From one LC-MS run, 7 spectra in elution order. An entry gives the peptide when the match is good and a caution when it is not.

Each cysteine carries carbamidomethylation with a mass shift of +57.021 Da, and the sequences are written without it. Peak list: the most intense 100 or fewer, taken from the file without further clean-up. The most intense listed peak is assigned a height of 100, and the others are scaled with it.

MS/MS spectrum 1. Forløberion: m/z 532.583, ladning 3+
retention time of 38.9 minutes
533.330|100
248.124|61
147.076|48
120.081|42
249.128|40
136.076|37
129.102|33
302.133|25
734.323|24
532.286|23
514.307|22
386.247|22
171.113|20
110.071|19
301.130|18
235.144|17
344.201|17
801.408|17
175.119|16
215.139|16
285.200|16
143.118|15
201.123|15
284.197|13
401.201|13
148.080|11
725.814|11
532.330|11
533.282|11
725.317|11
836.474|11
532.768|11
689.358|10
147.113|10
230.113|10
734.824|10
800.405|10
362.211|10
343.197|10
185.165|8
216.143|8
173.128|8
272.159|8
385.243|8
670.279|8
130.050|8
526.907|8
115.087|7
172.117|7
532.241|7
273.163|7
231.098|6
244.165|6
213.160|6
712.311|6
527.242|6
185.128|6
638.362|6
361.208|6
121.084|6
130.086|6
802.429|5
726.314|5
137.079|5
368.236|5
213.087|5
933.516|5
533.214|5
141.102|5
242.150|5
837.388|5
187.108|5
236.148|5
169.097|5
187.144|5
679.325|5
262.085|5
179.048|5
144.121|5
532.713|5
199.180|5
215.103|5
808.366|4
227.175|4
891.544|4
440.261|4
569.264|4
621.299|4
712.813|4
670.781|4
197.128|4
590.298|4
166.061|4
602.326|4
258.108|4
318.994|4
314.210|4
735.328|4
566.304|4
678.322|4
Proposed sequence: no reliable match

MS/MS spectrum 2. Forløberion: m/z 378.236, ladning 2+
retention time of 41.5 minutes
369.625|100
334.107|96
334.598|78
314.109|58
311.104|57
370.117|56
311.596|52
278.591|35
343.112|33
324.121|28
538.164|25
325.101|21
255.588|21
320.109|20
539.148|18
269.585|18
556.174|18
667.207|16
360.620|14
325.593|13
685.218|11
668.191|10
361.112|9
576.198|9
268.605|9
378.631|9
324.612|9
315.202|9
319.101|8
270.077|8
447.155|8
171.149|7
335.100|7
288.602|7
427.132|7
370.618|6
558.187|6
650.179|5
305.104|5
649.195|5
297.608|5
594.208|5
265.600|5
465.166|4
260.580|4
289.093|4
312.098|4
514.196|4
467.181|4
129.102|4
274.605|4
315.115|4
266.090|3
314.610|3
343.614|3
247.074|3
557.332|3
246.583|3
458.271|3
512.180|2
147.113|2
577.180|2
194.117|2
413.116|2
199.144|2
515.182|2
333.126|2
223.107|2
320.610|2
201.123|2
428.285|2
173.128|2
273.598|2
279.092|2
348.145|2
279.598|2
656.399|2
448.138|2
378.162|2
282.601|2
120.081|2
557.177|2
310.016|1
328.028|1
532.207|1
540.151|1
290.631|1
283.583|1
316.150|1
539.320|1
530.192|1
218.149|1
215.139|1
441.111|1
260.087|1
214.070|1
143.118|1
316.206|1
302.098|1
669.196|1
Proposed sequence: VVELPAK (90%)
Interpreted peaks: y1-18 = 129.102, y1 = 147.113, a2 = 171.149, b2 = 199.144, y2-17 = 201.123, y2 = 218.149, y3 = 315.202, y3 isotope = 316.206, y4 = 428.285, y5-18 = 539.320, y5 = 557.332, y6 = 656.399

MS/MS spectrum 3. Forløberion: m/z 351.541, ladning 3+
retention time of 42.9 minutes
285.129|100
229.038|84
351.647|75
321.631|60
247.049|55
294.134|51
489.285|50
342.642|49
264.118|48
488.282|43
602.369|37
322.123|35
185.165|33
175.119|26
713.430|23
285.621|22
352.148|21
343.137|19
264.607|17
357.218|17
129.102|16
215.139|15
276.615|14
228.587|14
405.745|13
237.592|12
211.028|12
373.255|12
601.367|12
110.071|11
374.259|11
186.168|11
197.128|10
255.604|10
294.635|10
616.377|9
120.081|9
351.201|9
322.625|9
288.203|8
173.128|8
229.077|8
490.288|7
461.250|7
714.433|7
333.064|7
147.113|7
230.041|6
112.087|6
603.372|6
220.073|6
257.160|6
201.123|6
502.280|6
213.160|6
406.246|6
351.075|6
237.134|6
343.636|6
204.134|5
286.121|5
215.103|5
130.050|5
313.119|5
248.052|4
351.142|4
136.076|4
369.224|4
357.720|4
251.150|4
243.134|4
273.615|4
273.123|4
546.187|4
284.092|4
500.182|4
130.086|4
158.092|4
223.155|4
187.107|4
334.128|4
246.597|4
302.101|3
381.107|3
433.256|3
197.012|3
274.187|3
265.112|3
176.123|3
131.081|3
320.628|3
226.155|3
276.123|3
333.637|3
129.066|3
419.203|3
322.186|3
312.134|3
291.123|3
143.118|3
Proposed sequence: LEPPKAEIR (85%) / another sequence or form (15%)
Interpreted peaks: Imm-R-17 = 112.087, y1-17 = 158.092, y1 = 175.119, y1 isotope = 176.123, a2 = 215.139, b2 = 243.134, y2 = 288.203, y6^2 = 357.218, y6^2 isotope = 357.720, y7^2 = 405.745, y7^2 isotope = 406.246, y4 = 488.282, y5 = 616.377, y6 = 713.430, y6 isotope = 714.433

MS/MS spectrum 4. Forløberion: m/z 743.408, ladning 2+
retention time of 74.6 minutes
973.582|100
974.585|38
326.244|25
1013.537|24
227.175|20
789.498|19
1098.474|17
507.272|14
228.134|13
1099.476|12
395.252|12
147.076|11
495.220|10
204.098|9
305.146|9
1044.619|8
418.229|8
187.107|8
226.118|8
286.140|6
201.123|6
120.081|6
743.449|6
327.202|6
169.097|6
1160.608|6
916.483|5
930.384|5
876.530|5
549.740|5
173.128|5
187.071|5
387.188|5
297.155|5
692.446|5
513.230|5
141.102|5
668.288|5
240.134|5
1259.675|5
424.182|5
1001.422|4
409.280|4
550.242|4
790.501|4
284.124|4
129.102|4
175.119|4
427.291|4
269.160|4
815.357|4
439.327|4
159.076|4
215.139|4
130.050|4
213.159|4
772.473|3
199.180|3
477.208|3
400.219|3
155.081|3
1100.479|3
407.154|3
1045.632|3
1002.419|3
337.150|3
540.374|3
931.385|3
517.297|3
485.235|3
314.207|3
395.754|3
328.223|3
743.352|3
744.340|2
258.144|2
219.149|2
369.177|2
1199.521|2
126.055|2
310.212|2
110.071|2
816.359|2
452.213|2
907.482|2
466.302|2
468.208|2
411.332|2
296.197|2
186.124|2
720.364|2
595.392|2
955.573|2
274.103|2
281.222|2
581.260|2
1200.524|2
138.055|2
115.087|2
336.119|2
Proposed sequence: SEGPAAPSPPPPLLR (99%)
Interpreted peaks: y1 = 175.119, int(GPA) = 226.118, int(PAA) = 240.134, b3 = 274.103, int(EGP) = 284.124, int(GPAA) = 297.155, y7^2 = 395.252, y7^2 isotope = 395.754, b5-18 = 424.182, a6 = 485.235, b6-18 = 495.220, b6 = 513.230, y5 = 595.392, y6 = 692.446, y7-17 = 772.473, y7 = 789.498, y7 isotope = 790.501, y8 = 876.530, y9-18 = 955.573, y9 = 973.582, y9 isotope = 974.585, y10 = 1044.619, y10 isotope = 1045.632

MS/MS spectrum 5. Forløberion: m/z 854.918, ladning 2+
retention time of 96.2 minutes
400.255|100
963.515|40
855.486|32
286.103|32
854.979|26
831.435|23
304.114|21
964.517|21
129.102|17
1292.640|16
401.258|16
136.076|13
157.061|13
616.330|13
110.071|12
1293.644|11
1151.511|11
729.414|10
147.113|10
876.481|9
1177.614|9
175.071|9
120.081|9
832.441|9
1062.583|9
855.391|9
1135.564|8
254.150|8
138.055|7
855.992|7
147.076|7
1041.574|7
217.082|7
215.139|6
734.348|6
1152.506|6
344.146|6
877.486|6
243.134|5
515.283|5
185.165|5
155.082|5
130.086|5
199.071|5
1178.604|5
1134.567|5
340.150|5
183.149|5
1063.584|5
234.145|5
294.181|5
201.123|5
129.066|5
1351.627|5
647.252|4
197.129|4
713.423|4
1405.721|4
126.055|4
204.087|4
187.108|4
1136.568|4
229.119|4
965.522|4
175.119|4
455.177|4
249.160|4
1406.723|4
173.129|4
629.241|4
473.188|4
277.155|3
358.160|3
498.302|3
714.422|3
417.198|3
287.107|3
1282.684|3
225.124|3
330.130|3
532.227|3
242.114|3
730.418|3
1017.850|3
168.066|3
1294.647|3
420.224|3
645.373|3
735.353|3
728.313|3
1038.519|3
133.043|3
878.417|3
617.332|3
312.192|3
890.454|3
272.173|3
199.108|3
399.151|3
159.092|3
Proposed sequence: SSELDDVSFITDPGVK (99%)
Interpreted peaks: Imm-F = 120.081, y1-18 = 129.102, y1-17 = 130.086, a2 = 147.076, y1 = 147.113, int(PG) = 155.082, b2-18 = 157.061, b2 = 175.071, int(VS) = 187.108, int(IT-18) = 197.129, int(SE-18) = 199.071, int(LD-28) = 201.123, int(IT) = 215.139, int(SE) = 217.082, int(EL-18) = 225.124, int(LD) = 229.119, int(EL) = 243.134, int(PGV) = 254.150, b3-18 = 286.103, b3-18 isotope = 287.107, b3 = 304.114, int(DDV) = 330.130, int(ELD-18) = 340.150, int(LDD) = 344.146, int(ELD) = 358.160, y4 = 400.255, y4 isotope = 401.258, b4 = 417.198, int(ELDD) = 473.188, y5 = 515.283, b5 = 532.227, y6 = 616.330, y6 isotope = 617.332, b6-18 = 629.241, b6 = 647.252, b7-18 = 728.313, y7 = 729.414, y7 isotope = 730.418, y8 = 876.481, y8 isotope = 877.486, y9 = 963.515, y9 isotope = 964.517, y9 2nd isotope = 965.522, y10 = 1062.583, y10 isotope = 1063.584, y11 = 1177.614, y12 = 1292.640, y12 isotope = 1293.644, y12 2nd isotope = 1294.647, y13 = 1405.721, y13 isotope = 1406.723

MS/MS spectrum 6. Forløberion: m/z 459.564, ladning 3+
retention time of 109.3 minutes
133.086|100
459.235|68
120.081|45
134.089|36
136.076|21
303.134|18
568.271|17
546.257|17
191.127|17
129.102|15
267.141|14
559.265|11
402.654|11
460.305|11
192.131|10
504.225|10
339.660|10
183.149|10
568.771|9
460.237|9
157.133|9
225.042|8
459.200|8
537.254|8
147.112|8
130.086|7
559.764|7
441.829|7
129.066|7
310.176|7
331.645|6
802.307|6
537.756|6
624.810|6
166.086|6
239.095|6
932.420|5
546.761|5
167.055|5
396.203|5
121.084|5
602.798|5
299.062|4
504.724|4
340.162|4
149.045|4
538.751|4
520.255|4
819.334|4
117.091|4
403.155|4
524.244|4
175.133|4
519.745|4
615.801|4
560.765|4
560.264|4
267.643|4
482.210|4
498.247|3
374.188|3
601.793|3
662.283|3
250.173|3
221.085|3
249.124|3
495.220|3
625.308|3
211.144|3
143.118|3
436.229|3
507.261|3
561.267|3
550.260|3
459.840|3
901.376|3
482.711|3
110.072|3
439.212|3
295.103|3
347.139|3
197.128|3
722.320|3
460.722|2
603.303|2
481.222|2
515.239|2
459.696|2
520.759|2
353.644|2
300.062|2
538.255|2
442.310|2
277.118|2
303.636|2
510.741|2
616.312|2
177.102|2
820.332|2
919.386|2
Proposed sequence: GALPLDTITFYK with a calcium ion in place of two protons (+37.947 Da); the site is not settled (90%)
Interpreted peaks: Imm-F = 120.081, Imm-F isotope = 121.084, b2 = 129.066, y1-18 = 129.102, y1-17 = 130.086, Imm-Y = 136.076, y1 = 147.112, y2 = 310.176, y8-18^2 = 510.741, y8^2 = 519.745, y9-18^2 = 559.265, y9-18^2 isotope = 559.764, y9-18^2 2nd isotope = 560.264, y9-18^2 3rd isotope = 560.765, y9^2 = 568.271, y9^2 isotope = 568.771, y10-18^2 = 615.801, y10^2 = 624.810, y10^2 isotope = 625.308

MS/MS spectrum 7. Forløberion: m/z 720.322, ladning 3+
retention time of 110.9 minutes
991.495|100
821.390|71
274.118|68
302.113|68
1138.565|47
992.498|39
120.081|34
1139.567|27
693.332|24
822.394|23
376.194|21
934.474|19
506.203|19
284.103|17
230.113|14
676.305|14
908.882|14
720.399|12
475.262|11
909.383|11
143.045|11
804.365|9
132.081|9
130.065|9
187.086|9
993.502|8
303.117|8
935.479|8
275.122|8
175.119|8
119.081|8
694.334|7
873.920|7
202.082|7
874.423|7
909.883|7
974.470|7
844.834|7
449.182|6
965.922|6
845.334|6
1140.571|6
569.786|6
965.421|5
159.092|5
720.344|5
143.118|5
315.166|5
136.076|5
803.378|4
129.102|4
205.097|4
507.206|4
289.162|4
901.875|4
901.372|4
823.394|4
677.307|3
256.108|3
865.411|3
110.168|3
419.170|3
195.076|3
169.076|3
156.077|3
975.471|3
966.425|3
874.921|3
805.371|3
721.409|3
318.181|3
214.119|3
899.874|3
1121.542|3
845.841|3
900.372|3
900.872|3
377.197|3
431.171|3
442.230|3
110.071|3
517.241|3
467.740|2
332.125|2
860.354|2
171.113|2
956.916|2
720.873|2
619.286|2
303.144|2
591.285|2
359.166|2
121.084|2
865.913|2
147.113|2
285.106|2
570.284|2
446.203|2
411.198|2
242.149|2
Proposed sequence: unknown

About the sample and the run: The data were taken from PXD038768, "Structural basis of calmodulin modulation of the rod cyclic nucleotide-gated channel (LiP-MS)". The specimen is from Bos taurus. Protein digestion was performed with trypsin. Setup: Orbitrap Exploris 480, HCD.